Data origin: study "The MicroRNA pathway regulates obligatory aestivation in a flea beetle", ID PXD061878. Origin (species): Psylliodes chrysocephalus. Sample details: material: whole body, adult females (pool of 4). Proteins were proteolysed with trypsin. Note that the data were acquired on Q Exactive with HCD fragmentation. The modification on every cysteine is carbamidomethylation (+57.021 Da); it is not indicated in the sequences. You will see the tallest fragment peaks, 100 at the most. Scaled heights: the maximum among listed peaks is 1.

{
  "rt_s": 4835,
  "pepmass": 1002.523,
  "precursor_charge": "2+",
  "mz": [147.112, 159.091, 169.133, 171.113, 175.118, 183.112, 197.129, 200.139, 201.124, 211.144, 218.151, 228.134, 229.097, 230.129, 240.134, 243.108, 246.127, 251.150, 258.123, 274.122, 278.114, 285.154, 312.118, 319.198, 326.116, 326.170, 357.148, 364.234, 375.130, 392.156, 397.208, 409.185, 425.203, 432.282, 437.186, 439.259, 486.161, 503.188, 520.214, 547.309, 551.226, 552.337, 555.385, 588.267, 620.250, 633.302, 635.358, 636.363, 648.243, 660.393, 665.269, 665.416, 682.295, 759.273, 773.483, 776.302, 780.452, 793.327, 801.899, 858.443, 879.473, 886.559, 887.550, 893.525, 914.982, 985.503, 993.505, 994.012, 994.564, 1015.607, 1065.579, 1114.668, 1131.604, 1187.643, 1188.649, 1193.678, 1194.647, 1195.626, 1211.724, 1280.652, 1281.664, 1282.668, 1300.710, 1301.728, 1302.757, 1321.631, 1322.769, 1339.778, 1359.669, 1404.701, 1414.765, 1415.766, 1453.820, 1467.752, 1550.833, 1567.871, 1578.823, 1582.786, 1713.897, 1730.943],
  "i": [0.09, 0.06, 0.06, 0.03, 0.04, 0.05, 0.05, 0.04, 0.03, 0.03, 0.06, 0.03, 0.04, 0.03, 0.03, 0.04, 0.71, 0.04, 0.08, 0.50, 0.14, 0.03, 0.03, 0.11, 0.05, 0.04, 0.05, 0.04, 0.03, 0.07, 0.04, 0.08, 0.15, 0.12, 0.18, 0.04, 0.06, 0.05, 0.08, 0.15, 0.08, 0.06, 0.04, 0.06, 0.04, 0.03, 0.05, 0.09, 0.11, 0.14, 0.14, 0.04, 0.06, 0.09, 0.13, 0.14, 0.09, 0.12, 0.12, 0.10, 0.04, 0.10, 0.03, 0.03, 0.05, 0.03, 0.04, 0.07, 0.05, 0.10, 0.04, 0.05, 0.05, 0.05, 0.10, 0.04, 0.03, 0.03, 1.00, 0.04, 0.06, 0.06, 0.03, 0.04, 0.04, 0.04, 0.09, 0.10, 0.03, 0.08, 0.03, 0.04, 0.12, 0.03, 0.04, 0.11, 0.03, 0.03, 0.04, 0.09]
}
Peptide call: CIYNNQPVELLLDLTAK
Assignment confidence: near certain
Lower-ranked matches: none in contention
PTMs: only the fixed ones
Calculated monoisotopic mass: 2003.0398 Da
Share of listed intensity explained: 64%
Backbone bonds with an ion: 15 of 16
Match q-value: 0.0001
From protein: Bleomycin hydrolase (PSYICH_LOCUS9097, A0A9P0CQS6)
Species: Psylliodes chrysocephalus
Precursor neutral mass: 2003.031 Da
Peaks accounted for: 147.112 (y1), 169.133 (int PV-CO), 197.129 (int PV), 200.139 (y2-H2O), 201.124 (y2-NH3), 218.151 (y2), 243.108 (int NQ), 246.127 (a2), 274.122 (b2), 278.114 (int YN), 319.198 (y3), 326.170 (int PVE), 392.156 (int YNN), 409.185 (a3), 432.282 (y4), 437.186 (b3), 520.214 (int YNNQ), 547.309 (y5), 551.226 (b4), 552.337 (int PVELL), 648.243 (b5-NH3), 660.393 (y6), 665.269 (b5), 773.483 (y7), 776.302 (b6-NH3), 793.327 (b6), 886.559 (y8), 994.012 (parent-NH3 2+), 1015.607 (y9), 1114.668 (y10), 1211.724 (y11), 1322.769 (y12-NH3), 1339.778 (y12), 1453.820 (y13), 1550.833 (y14-NH3), 1567.871 (y14), 1713.897 (y15-NH3), 1730.943 (y15)